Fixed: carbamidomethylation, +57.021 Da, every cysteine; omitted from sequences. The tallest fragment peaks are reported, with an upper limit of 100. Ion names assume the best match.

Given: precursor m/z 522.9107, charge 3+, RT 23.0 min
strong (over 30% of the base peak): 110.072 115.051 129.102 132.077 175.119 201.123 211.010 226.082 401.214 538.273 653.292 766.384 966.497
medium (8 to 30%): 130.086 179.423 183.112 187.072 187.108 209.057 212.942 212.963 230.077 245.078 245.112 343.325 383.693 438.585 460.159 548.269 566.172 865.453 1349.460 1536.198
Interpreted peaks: 175.119 y(1) +R; 401.214 y(3) +PE; 538.273 y(4) +H; 653.292 y(5) +D; 766.384 y(6) +I; 383.693 y(6)^2; 865.453 y(7) +V; 966.497 y(8) +T; 548.269 y(9)^2 +E; 226.082 b(2)-17; 115.051 internal GG; 183.112 internal TV-18; 201.123 internal TV; 230.077 internal GGD; 245.078 internal DE; 110.072 immonium H
Leading candidate: NQGGDETVIDHPER [near certain, 99%]
Modifications: none; Monoisotopic mass: 1565.7070 Da; Matched intensity: 61%; Bonds covered: 8 of 13; Measured neutral mass: 1565.710 Da

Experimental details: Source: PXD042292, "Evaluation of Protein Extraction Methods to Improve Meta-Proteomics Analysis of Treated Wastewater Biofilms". For digestion, trypsin was used. Which instrument? Q Exactive HF.